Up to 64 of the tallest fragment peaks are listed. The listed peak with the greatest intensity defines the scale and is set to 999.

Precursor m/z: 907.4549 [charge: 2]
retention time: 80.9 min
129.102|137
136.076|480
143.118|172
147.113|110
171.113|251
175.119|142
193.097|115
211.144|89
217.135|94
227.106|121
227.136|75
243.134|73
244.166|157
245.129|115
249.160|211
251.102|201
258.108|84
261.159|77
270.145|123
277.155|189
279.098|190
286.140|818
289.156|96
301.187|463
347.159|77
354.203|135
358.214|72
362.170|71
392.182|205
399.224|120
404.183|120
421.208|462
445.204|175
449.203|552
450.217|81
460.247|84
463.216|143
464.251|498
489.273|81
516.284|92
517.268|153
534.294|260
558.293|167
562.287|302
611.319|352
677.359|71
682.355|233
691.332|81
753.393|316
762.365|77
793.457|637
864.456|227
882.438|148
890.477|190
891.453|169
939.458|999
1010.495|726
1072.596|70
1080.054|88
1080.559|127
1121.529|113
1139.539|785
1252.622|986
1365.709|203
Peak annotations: 147.113 (y1) | 244.166 (y2) | 301.187 (y3) | 464.251 (y4) | 611.319 (y5) | 682.355 (y6) | 753.393 (y7) | 882.438 (y8) | 939.458 (y9) | 1010.495 (y10) | 1139.539 (y11) | 1252.622 (y12) | 1365.709 (y13) | 171.113 (b2) | 286.140 (b3) | 449.203 (b4) | 562.287 (b5) | 129.102 (y1-H2O) | 1121.529 (y11-H2O) | 143.118 (a2) | 421.208 (a4) | 534.294 (a5) | 243.134 (int. IE) | 249.160 (int. YI-CO) | 251.102 (int. DY-CO) | 258.108 (int. EAG) | 277.155 (int. YI) | 279.098 (int. DY) | 392.182 (int. LDY) | 136.076 (imm Y)
Possible peptides:
#1 GLDYIIEAGEAAFYGPK: 0.99
Mods: none
Formula: C85H124N18O26
Calculated monoisotopic mass: 1812.8934 Da
Matched intensity: 71%
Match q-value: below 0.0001
Observed mass: 1812.895 Da

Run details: The sample under study is from Maribacter sp. MAR_2009_72. Conditions of this sample: strain: MAR_2009_72 (DSM 29384); material: cells; medium: HaHa_100V with 0.3 g/L casamino acids; treatment: galactose; dose: 2 g/L; time: harvest at OD600 0.25. Cleaved with trypsin. Fragmentation by HCD; spectra measured on Q Exactive HF.